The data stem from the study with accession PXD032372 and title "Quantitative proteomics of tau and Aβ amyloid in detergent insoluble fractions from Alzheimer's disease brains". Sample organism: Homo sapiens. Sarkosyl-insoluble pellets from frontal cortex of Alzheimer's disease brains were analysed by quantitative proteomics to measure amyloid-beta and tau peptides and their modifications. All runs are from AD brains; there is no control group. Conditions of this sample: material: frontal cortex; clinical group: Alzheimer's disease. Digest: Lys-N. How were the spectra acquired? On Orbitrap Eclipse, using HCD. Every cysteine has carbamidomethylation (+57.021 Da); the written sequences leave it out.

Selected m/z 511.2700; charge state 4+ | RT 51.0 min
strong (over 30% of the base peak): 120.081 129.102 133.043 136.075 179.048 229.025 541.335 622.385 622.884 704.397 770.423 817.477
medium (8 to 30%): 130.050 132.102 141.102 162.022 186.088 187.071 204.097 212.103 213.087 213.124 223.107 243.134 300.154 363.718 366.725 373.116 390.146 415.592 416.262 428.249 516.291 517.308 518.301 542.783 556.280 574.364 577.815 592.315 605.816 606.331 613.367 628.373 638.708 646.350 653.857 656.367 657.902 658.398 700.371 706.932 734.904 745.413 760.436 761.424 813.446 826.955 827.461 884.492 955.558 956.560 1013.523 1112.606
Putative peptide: KKGEQELAEVKVEAIPNC
Certainty: 0.99
PTMs: only the fixed ones
Intensity explained: 24%
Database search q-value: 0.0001
From protein: Neutral amino acid transporter A (SLC1A4, P43007)
Species: Homo sapiens
Measured neutral mass: 2041.051 Da
Order not fixed by the main ion series: G3-E6, K11-E13, P16-N17
Ions assigned:
* 129.102 = b2^2
* 133.043 = immonium C(cam)
* 179.048 = y1
* 300.154 = int AEV
* 373.116 = y3-NH3
* 390.146 = y3
* 428.249 = int AEVK
* 700.371 = b6
* 734.904 = b13^2
* 761.424 = b14-H2O^2
* 770.423 = b14^2
* 813.446 = b7
* 826.955 = b15^2
* 884.492 = b8
* 1013.523 = b9
* 1112.606 = b10
Probable co-eluting peptide: KHLEINPDHPIVETLRQ, charge 4, m/z 510.53; its peaks: y3 416.262, y4 517.308, y5 646.350, y8 955.558